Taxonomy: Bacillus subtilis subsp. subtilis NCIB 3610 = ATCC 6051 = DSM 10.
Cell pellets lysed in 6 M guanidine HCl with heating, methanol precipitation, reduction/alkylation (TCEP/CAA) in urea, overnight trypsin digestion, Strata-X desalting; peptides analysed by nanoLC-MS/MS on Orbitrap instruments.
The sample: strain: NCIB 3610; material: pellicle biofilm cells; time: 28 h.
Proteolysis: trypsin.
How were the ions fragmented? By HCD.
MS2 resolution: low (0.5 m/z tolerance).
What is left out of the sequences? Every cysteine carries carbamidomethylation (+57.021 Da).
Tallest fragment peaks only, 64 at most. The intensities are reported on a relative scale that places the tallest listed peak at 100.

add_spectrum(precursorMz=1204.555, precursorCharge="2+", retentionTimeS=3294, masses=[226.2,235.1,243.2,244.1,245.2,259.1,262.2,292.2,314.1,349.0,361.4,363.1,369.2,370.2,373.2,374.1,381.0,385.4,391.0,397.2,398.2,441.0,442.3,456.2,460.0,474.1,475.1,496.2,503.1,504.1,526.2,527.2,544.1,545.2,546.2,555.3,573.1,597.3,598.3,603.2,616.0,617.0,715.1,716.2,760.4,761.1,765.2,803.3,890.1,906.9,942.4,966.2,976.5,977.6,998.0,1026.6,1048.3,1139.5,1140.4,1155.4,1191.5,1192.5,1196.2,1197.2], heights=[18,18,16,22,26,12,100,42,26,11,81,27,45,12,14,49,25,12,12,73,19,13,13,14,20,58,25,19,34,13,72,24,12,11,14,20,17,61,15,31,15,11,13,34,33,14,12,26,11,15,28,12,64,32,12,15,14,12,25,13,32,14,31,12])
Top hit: (-17.03)-QTALEAYEHQDYPFEELVDK (confidence 0.99)
Formula: C109H154N24O38
Calculated monoisotopic mass: 2407.0856 Da
Bonds covered: 9 of 19
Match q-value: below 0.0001
Protein: Plipastatin synthase subunit D (ppsD, P94459)
Position in protein: 1348-1367
Protein's organism: Bacillus subtilis
Precursor neutral mass: 2407.095 Da
Residues whose order the peaks leave open: Q1-L4, Y7-D11, P13-E15, D19-K20
Ions assigned: 244.1 y2-H2O; 262.2 y2; 361.4 y3; 397.2 b4; 398.2 b4 iso1; 474.1 y4; 475.1 y4 iso1; 526.2 b5; 527.2 b5 iso1; 597.3 b6; 598.3 b6 iso1; 603.2 y5; 760.4 b7 or y12^2; 976.5 y8; 977.6 y8 iso1; 1139.5 y9